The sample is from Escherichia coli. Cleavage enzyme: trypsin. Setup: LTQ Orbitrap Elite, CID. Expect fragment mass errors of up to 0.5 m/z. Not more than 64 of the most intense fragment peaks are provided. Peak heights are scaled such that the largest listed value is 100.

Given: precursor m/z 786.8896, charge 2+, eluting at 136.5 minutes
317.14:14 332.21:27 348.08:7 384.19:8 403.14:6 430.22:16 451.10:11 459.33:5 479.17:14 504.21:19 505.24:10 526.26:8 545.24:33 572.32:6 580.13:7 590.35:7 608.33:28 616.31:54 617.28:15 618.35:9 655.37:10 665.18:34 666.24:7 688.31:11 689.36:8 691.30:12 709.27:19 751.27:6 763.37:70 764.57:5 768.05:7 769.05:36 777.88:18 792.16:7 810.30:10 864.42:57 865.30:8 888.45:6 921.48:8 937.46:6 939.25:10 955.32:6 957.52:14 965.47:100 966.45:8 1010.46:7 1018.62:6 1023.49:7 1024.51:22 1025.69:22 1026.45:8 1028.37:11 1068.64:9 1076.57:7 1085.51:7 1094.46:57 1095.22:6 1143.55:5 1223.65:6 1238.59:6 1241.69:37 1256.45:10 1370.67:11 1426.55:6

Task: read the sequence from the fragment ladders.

The precursor ion (m/z 786.8896, charge 2+) has a neutral mass of 1571.765 Da.

Stepping through the y ions from the C-terminus, beginning from water plus a proton (19.018):
y(n) 317.14: +298.12 = a gap, left open
y(n) 430.22: +113.08 = L/I
y(n) 545.24: +115.02 = D
y(n) 616.31: +71.07 = A
y(n) 763.37: +147.06 = F
y(n) 864.42: +101.05 = T
y(n) 965.47: +101.05 = T
y(n) 1094.46: +128.99 = E
y(n) 1241.69: +147.23 = F
y(n) 1370.67: +128.98 = E
Step from the final y ion to the whole peptide (MH+): 202.10 = a mass that would fit A + M, or D + S, or T + T

b ions in order from the N-terminus, measured from a proton (1.007):
b(n) 332.21: +331.20 = a gap, left open
b(n) 479.17: +146.96 = F
b(n) 608.33: +129.16 = E
b(n) 709.27: +100.94 = T
b(n) 810.30: +101.03 = T
b(n) 1028.37: +218.07 = a mass that would fit A + F, or A + M(+15.99), or M + S
b(n) 1143.55: +115.18 = D
b(n) 1256.45: +112.90 = L/I
b(n) 1426.55: +170.10 = a mass that would fit A + V, or G + L/I
Remainder from the last b ion to MH+ minus water: 128.21 = K/Q

Together the steps give <202.10>EFETTFADL<170.10>(K/Q), with each open stretch written as its mass. Read L as L or I.

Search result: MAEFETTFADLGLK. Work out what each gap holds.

Gap 202.10 -> MA (202.078)
Gap 170.10 -> GL (170.106)
The whole peptide comes to 1571.754 Da, against 1571.765 measured.

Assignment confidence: 0.99
Peak assignments:
317.14: y3
430.22: y4
545.24: y5
616.31: y6
763.37: y7
864.42: y8
965.47: y9
1094.46: y10
1241.69: y11
1370.67: y12
332.21: b3
479.17: b4
608.33: b5
709.27: b6
810.30: b7
1028.37: b9
1143.55: b10
1256.45: b11
1426.55: b13
1076.57: y10-H2O
1223.65: y11-H2O
691.30: b6-H2O
792.16: b7-H2O
939.25: b8-H2O
1010.46: b9-H2O
1238.59: b11-H2O
451.10: a4
580.13: a5
777.88: precursor-H2O²⁺
617.28: y6+i
865.30: y8+i
966.45: y9+i